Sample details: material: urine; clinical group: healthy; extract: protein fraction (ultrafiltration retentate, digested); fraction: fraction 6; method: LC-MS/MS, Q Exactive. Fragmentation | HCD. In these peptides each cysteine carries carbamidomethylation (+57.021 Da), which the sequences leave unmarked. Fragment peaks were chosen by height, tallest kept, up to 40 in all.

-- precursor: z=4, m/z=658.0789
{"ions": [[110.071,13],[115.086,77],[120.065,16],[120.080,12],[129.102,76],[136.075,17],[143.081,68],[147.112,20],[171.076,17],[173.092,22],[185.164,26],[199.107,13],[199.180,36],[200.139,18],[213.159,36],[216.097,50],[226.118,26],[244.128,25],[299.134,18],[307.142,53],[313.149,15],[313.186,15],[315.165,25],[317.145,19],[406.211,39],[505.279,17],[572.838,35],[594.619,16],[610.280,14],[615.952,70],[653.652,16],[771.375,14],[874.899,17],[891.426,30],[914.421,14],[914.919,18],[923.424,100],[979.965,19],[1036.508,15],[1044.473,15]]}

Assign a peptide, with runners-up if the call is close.
- AATSQVLLPSKDVM[Oxidation]QGTDEHVVCK | 99%

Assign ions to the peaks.
m/z 147.11: y1
m/z 307.14: y2
m/z 406.21: y3
m/z 505.28: y4
m/z 771.38: y6
m/z 1044.47: y9
m/z 874.90: y15(2+)
m/z 923.42: y16(2+)
m/z 615.95: y16(3+)
m/z 979.97: y17(2+)
m/z 653.65: y17(3+)
m/z 1036.51: y18(2+)
m/z 143.08: b2
m/z 244.13: b3
m/z 129.10: y1-H2O
m/z 891.43: y16-CH4SO(2+)
m/z 914.42: y16-H2O(2+)
m/z 914.92: y16-NH3(2+)
m/z 226.12: b3-H2O
m/z 313.15: b4-H2O
m/z 115.09: a2
m/z 173.09: AT internal
m/z 185.16: VL-CO internal
m/z 213.16: VL internal
m/z 216.10: SQ internal
m/z 299.13: TSQ-H2O internal
m/z 313.19: PSK internal
m/z 315.17: SQV internal
m/z 317.15: TSQ internal
m/z 110.07: Imm-H

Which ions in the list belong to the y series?
y1, y2, y3, y4, y6, y9, y15, y16, y17 and y18.